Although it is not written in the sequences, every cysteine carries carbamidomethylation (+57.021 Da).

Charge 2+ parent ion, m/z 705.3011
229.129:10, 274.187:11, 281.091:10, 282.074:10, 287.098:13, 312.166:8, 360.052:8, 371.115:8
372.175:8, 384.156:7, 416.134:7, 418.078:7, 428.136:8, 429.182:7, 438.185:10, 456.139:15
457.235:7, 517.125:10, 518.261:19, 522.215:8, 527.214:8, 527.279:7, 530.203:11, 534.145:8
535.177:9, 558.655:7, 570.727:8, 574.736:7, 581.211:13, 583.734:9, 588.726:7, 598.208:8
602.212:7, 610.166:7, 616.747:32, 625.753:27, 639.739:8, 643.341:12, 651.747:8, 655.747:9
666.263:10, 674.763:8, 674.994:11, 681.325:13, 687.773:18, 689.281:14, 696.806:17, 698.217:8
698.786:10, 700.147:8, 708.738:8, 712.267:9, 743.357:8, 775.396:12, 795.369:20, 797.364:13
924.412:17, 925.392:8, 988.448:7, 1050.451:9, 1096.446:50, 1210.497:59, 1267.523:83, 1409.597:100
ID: AAGNDGENYDEVR (0.99)
Formula: C56H84N18O25; Source protein: Probable transcriptional regulatory protein BruAb1_1702 (BruAb1_1702, Q57BG3); Protein's organism: Brucella abortus; Neutral mass: 1408.588 Da
Fragment matches:
229.129:10 n/a, 274.187:11 y2, 281.091:10 n/a, 282.074:10 n/a, 287.098:13 int. GND, 312.166:8 n/a, 360.052:8 n/a, 371.115:8 n/a
372.175:8 n/a, 384.156:7 n/a, 416.134:7 n/a, 418.078:7 n/a, 428.136:8 n/a, 429.182:7 n/a, 438.185:10 n/a, 456.139:15 n/a
457.235:7 n/a, 517.125:10 n/a, 518.261:19 y4, 522.215:8 n/a, 527.214:8 n/a, 527.279:7 n/a, 530.203:11 n/a, 534.145:8 n/a
535.177:9 n/a, 558.655:7 n/a, 570.727:8 n/a, 574.736:7 n/a, 581.211:13 n/a, 583.734:9 n/a, 588.726:7 n/a, 598.208:8 b7-NH3
602.212:7 n/a, 610.166:7 n/a, 616.747:32 n/a, 625.753:27 y11-NH3(2+), 639.739:8 n/a, 643.341:12 n/a, 651.747:8 n/a, 655.747:9 n/a
666.263:10 n/a, 674.763:8 n/a, 674.994:11 n/a, 681.325:13 y5, 687.773:18 n/a, 689.281:14 n/a, 696.806:17 n/a, 698.217:8 n/a
698.786:10 n/a, 700.147:8 n/a, 708.738:8 n/a, 712.267:9 b8-NH3, 743.357:8 n/a, 775.396:12 n/a, 795.369:20 y6, 797.364:13 n/a
924.412:17 y7, 925.392:8 n/a, 988.448:7 n/a, 1050.451:9 n/a, 1096.446:50 y9, 1210.497:59 y10, 1267.523:83 y11, 1409.597:100 parent

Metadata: Source species: Brucella abortus. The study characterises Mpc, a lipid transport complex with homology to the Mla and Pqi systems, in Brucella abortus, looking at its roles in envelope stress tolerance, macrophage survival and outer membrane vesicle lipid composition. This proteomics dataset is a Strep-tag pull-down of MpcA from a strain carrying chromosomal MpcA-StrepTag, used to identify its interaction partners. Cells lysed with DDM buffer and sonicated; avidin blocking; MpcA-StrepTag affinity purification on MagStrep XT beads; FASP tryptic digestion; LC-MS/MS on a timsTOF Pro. Conditions of this sample: material: cell lysate; extract: Strep-tag affinity pull-down of MpcA (MagStrep XT beads). The protein sample was treated with trypsin for digestion. Acquired on timsTOF Pro.